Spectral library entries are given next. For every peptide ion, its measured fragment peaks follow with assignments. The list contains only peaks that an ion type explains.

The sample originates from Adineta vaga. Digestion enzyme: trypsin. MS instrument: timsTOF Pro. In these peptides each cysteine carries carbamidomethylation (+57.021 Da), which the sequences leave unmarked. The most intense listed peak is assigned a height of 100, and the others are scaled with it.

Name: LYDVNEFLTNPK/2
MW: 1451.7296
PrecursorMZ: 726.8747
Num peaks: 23
244.095 9 int NE
244.163 13 y2
249.160 48 a2
279.096 13 int YD
341.180 15 y3-NH3
358.205 19 y3
392.182 81 b3
459.258 54 y4
491.249 22 b4
572.341 44 y5
587.287 8 b5-H2O
588.274 8 b5-NH3
605.290 15 b5
670.333 23 y11^2
717.306 8 b6-NH3
719.409 72 y6
848.453 67 y7
881.405 8 b7
962.490 100 y8
1061.563 50 y9
1176.586 92 y10
1339.657 12 y11
1340.661 15 y11 M+1
Confidence: 99%

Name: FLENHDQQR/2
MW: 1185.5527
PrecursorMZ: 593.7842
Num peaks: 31
233.164 21 a2
261.160 12 b2
303.175 5 y2
342.168 7 y5^2
372.151 7 int DQQ
390.205 12 b3
399.188 23 y6^2
413.226 6 y3-H2O
431.237 19 y3
454.704 25 y7-H2O^2
455.193 10 y7-NH3^2
463.709 38 y7^2
504.243 8 b4
511.739 18 y8-NH3^2
520.252 43 y8^2
529.236 7 y4-NH3
546.263 96 y4
584.778 9 parent-H2O^2
585.282 41 parent-NH3^2
613.308 20 a5
641.301 11 b5
666.298 9 y5-NH3
683.323 94 y5
739.308 9 b6-NH3
756.327 11 b6
780.336 21 y6-NH3
797.365 99 y6
908.403 16 y7-H2O
909.386 38 y7-NH3
926.406 100 y7
1039.483 14 y8
Confidence: 99%

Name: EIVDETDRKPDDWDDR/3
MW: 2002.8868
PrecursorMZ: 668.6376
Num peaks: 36
215.140 4 a2
243.136 12 b2
290.147 17 y2
400.234 2 int DRK
439.218 3 b4-H2O
457.231 3 b4
459.684 6 y7^2
501.280 3 int TDRK
554.908 6 y13^3
558.279 3 a5
583.299 4 b10-H2O^2
586.267 2 b5
587.930 27 y14^3
591.253 15 y4
601.784 16 y9^2
625.628 5 y15^3
625.958 9 y15^3 M+1
662.636 66 parent-H2O^3
662.969 100 parent-H2O^3 M+1
706.279 20 y5
707.331 2 b12^2
707.833 3 b12^2 M+1
709.819 19 y11^2
765.338 3 y12-H2O^2
774.339 29 y12^2
821.312 5 y6
822.851 5 y13-H2O^2
831.854 70 y13^2
848.878 6 b14-H2O^2
857.884 8 b14^2
858.382 11 b14^2 M+1
872.377 5 y14-H2O^2
881.388 71 y14^2
906.390 2 b15-H2O^2
918.359 19 y7
937.936 3 y15^2
Confidence: 99%